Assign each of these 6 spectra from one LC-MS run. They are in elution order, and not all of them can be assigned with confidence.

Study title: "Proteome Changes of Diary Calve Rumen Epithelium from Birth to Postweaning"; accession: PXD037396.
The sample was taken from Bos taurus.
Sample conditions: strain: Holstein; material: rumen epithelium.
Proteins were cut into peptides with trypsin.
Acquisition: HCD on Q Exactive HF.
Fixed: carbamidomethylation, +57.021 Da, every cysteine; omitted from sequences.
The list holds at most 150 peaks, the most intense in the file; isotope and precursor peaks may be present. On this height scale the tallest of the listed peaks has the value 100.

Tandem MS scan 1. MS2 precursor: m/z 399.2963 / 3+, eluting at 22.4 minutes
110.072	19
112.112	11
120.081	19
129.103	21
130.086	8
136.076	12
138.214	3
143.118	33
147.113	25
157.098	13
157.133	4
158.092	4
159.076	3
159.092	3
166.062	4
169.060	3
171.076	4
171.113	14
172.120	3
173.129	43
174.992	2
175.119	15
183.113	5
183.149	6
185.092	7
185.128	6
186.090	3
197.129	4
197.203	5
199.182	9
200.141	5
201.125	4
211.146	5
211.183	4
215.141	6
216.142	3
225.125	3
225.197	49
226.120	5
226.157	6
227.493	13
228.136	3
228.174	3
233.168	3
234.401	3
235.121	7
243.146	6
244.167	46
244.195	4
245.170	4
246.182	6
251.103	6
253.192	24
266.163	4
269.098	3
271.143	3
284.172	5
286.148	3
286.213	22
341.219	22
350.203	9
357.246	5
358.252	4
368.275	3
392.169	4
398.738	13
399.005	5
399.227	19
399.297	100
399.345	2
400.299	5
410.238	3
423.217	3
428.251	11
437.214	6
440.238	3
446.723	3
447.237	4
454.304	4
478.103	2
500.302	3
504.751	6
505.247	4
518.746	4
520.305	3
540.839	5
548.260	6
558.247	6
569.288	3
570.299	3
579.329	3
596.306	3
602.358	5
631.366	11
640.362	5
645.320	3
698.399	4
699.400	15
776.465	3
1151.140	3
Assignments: none
Best candidate: unidentified

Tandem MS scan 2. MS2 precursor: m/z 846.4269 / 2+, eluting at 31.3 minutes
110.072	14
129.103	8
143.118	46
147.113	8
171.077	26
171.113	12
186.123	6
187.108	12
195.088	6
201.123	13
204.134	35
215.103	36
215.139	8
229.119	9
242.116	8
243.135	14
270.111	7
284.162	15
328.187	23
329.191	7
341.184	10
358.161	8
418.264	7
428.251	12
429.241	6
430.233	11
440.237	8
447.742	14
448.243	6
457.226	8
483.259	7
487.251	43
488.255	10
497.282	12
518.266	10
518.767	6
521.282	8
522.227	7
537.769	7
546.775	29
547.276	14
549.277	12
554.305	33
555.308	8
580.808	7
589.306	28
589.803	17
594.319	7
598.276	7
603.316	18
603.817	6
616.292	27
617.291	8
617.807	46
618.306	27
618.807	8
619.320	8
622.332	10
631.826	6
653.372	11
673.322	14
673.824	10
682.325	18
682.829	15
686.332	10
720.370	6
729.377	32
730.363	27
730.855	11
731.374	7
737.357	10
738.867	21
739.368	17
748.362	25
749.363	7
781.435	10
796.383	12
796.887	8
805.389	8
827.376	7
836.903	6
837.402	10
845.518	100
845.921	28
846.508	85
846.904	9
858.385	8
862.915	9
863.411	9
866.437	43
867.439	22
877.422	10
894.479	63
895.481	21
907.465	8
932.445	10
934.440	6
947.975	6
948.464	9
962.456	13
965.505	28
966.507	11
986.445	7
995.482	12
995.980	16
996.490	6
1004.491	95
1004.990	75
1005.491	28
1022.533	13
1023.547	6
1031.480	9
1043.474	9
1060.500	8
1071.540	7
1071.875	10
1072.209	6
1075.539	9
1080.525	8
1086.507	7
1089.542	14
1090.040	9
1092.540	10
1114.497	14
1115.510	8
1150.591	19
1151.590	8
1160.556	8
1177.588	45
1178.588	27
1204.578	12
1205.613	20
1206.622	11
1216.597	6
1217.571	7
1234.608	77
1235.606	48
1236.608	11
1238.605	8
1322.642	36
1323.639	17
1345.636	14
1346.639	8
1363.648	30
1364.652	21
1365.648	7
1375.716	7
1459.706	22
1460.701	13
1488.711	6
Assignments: none
Best candidate: no reliable match
Several fragments fit a peptide of similar m/z: VDIEGPDVHLEGPEGK (2+, m/z 845.92): y1 147.113, y2 204.134, b2 215.103, b3 328.187, b4 457.226, y5 487.251, y6 616.292, y7 729.377, y8 866.437, b9 962.456, y9 965.505, b10 1075.539, y10 1080.525, y11 1177.588, b11 1204.578, y12 1234.608, y13 1363.648

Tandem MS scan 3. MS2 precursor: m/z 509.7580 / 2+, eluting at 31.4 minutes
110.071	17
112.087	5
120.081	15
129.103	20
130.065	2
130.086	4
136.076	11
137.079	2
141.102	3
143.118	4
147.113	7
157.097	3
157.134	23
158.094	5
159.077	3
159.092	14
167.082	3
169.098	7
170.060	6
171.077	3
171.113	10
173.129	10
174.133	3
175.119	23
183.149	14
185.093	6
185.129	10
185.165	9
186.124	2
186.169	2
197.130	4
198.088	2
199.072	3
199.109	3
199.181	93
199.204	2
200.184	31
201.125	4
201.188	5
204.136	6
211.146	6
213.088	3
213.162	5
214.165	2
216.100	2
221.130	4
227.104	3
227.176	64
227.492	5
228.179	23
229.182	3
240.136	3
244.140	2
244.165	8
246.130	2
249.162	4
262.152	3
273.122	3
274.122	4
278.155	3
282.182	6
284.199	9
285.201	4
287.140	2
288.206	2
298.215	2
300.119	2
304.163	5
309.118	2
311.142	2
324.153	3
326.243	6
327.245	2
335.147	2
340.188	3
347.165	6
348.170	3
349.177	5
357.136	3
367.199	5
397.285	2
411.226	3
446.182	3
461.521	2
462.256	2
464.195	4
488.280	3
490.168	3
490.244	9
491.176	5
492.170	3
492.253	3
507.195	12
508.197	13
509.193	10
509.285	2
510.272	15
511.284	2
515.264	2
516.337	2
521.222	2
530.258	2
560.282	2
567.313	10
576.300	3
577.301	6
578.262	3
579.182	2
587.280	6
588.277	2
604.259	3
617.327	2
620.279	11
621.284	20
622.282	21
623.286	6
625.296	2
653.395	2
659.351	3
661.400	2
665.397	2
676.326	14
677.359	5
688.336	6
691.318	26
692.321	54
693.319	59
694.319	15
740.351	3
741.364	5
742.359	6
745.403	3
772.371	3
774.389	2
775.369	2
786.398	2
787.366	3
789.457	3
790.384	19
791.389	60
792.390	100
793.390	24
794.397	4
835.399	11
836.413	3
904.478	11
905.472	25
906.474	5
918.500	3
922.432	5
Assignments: none
Best candidate: no confident match

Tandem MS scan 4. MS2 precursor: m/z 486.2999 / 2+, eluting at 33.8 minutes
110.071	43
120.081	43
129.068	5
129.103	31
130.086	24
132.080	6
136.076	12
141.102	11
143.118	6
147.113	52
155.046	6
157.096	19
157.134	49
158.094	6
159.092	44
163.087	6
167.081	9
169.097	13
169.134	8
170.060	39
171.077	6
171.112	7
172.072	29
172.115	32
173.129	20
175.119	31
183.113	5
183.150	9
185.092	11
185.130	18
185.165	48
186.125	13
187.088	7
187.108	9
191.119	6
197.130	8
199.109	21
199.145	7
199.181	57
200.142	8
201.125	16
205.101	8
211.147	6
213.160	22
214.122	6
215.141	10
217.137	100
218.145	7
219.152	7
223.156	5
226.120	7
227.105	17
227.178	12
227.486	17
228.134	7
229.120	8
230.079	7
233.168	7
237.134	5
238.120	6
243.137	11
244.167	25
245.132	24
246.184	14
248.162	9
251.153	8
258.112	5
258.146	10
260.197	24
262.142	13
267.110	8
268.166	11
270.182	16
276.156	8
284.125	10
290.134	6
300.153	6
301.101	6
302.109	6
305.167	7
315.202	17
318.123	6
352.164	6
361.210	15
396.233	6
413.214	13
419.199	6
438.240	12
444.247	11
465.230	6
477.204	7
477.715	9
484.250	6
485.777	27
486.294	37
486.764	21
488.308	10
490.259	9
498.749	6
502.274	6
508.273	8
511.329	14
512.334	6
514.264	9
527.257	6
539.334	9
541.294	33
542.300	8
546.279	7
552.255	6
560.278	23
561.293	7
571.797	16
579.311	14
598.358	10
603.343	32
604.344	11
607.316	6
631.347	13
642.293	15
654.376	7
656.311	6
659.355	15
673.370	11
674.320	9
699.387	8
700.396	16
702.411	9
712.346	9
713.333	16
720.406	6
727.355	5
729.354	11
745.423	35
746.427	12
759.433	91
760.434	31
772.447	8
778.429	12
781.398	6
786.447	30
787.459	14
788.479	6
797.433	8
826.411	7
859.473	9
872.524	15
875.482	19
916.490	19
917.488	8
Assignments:
y1-NH3 158.094
y1 175.119
a2 185.165
b2 213.160
b3 270.182
precursor^2 486.294
y4 490.259
y5 603.343
y5+i 604.344
y6 702.411
y7 759.433
y7+i 760.434
y8 872.524
Best candidate: VLGVLEVSR
Est. probability: 0.85
PTMs: none | Precursor error: +4.2 ppm | Explained intensity: 16% | Cleavages seen: 6 of 8 | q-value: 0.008 | Order taken from the database: E6-S8

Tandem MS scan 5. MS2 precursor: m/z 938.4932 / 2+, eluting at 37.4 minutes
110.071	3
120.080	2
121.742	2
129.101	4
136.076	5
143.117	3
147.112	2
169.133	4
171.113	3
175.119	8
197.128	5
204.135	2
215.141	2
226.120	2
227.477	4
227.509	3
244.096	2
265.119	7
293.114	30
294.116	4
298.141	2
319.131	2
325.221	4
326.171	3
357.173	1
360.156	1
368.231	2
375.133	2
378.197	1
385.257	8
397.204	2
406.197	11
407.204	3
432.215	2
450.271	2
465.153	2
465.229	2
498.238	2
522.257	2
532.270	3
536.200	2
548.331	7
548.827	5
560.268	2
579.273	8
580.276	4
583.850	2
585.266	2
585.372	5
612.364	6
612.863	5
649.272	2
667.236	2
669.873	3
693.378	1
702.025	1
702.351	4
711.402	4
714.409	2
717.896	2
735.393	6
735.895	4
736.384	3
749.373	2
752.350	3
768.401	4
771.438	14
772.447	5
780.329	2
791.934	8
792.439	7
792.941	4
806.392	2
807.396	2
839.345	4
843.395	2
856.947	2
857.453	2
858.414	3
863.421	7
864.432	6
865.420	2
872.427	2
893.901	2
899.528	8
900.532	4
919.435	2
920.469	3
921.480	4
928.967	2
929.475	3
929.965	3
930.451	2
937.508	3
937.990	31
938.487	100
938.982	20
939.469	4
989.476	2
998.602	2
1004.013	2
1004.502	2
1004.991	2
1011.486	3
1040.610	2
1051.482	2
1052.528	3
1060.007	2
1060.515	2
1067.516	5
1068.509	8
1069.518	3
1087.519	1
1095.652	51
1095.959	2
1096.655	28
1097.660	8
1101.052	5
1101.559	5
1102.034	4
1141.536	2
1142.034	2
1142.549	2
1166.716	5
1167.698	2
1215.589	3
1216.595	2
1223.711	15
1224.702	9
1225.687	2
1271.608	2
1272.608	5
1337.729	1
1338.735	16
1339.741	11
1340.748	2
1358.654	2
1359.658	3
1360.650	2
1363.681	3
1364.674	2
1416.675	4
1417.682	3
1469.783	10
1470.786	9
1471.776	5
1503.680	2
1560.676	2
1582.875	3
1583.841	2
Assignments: none
Best candidate: unassigned

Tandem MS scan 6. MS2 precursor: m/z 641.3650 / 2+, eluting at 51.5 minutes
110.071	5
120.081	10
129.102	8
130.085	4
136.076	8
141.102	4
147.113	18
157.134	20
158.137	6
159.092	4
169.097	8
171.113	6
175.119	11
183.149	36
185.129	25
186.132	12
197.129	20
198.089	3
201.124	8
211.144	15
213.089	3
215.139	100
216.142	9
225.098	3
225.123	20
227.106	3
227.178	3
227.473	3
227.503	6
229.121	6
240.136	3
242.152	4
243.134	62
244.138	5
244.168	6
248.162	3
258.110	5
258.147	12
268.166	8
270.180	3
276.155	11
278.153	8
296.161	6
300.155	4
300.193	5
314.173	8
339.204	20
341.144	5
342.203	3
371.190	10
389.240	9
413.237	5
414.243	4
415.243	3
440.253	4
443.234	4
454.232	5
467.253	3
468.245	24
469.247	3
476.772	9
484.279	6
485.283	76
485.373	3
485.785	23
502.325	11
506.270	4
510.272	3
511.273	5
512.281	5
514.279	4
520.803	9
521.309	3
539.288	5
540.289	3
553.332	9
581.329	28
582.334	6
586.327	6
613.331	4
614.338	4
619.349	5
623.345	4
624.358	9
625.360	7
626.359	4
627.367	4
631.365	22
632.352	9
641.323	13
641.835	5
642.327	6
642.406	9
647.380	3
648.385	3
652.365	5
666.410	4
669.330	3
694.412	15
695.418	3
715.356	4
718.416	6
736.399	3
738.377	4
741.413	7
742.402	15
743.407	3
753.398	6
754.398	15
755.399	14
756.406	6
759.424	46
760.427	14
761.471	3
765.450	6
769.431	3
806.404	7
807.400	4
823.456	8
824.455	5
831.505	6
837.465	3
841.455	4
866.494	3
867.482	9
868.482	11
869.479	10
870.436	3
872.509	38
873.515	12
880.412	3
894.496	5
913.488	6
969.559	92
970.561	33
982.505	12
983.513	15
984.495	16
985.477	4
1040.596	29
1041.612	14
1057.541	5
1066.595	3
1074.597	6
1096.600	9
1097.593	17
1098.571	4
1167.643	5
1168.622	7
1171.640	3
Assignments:
immonium F 120.081
y1-H2O 129.102
y1-NH3 130.085
y1 147.113
a2 157.134
a2+i 158.137
b2 185.129
b3 300.155
b4 413.237
b5 484.279
a6 553.332
b6 581.329
b6+i 582.334
precursor-H2O^2 632.352
b8-H2O 823.456
b8-H2O+i 824.455
y9 1097.593
y10 1168.622
Best candidate: IADLAPFLFFK
Est. probability: 0.65